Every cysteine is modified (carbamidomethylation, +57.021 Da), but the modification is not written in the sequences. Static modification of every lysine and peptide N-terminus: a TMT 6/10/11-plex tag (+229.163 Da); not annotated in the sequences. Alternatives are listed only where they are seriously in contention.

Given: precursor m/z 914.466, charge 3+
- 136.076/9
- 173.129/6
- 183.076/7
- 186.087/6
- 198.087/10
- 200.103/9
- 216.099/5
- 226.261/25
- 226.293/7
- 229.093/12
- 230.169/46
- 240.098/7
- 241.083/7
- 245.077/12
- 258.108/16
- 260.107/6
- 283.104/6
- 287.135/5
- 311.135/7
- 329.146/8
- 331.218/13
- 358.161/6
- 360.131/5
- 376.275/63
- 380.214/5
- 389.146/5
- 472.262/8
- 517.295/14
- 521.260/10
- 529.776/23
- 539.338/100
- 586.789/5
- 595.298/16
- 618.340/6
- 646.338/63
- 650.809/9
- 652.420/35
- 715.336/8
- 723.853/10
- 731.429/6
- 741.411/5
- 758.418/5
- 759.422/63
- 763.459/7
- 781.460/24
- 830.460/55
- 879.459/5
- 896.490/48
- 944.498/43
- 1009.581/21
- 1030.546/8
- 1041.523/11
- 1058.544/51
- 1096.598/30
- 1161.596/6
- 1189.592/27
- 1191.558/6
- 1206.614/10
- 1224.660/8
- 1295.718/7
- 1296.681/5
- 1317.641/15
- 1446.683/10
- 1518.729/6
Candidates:
1) TWELANNMQEAQSIDEIYK [99%]
Theoretical neutral mass: 2740.3784 Da | Share of listed intensity explained: 83% | Bond coverage: 18 of 18 | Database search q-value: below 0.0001 | Source protein: COP9 signalosome complex subunit 5 (COPS5, Q92905) | Residues: 12-30 | Neutral mass: 2740.376 Da
Labelled peaks:
- 136.076/9 Y immonium
- 173.129/6 none
- 183.076/7 none
- 186.087/6 int AN
- 198.087/10 int QS-18
- 200.103/9 int AQ
- 216.099/5 int QS
- 226.261/25 none
- 226.293/7 none
- 229.093/12 int NN
- 230.169/46 intact tag
- 240.098/7 int QE-18
- 241.083/7 none
- 245.077/12 int DE
- 258.108/16 int QE
- 260.107/6 int MQ
- 283.104/6 none
- 287.135/5 int AQS
- 311.135/7 int QEA-18
- 329.146/8 int QEA
- 331.218/13 b1
- 358.161/6 int IDE
- 360.131/5 int NNM
- 376.275/63 y1
- 380.214/5 none
- 389.146/5 int MQE
- 472.262/8 none
- 517.295/14 b2
- 521.260/10 none
- 529.776/23 none
- 539.338/100 y2
- 586.789/5 none
- 595.298/16 none
- 618.340/6 a3
- 646.338/63 b3
- 650.809/9 none
- 652.420/35 y3
- 715.336/8 none
- 723.853/10 none
- 731.429/6 a4
- 741.411/5 b4-18
- 758.418/5 none
- 759.422/63 b4
- 763.459/7 y4-18
- 781.460/24 y4
- 830.460/55 b5
- 879.459/5 y5-17
- 896.490/48 y5
- 944.498/43 b6
- 1009.581/21 y6
- 1030.546/8 a7
- 1041.523/11 b7-17
- 1058.544/51 b7
- 1096.598/30 y7
- 1161.596/6 a8
- 1189.592/27 b8
- 1191.558/6 none
- 1206.614/10 none
- 1224.660/8 y8
- 1295.718/7 none
- 1296.681/5 none
- 1317.641/15 b9
- 1446.683/10 b10
- 1518.729/6 none

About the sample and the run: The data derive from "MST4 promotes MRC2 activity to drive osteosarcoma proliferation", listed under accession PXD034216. The sample was prepared from Homo sapiens. Proteolytic enzyme: trypsin. The peptide ions were fragmented by HCD; the mass spectrometer was Orbitrap Fusion.